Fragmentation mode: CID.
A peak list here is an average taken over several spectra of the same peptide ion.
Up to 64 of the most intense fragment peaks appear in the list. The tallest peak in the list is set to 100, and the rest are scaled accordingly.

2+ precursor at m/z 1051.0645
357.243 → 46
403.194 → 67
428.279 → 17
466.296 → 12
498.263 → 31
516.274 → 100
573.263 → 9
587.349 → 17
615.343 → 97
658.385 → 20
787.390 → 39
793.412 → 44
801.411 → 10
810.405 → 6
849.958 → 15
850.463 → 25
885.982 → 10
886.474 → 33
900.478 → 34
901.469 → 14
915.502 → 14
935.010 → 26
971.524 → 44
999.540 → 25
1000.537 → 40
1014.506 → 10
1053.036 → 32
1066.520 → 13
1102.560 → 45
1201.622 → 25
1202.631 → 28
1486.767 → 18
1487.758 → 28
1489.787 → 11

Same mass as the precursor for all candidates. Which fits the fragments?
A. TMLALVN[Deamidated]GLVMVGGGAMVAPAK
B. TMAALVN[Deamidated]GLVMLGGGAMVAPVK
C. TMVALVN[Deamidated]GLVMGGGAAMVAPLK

C fits best. b and y ions matched in the spectrum: 3 for A, 7 for B and 17 for C.

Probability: 99%
Ion assignments: y3 +PLK = 357.243, y4 +A = 428.279, y6 +MV = 658.385, y11 = 971.524, y12 +M = 1102.560, y13 +V = 1201.622, y16 +N[Deamidated]GL = 1486.767, y17++ +V = 793.412, y18++ +L = 849.958, y20++ +VA = 935.010, y21++ +M = 1000.537, b4 = 403.194, b5 +L = 516.274, b6 +V = 615.343, b8 +N[Deamidated]G = 787.390, b9 +L = 900.478, b10 +V = 999.540, b5-H2O = 498.263, a6 = 587.349, y18++ isotope = 850.463, b9 isotope = 901.469, y13 isotope = 1202.631, y16 isotope = 1487.758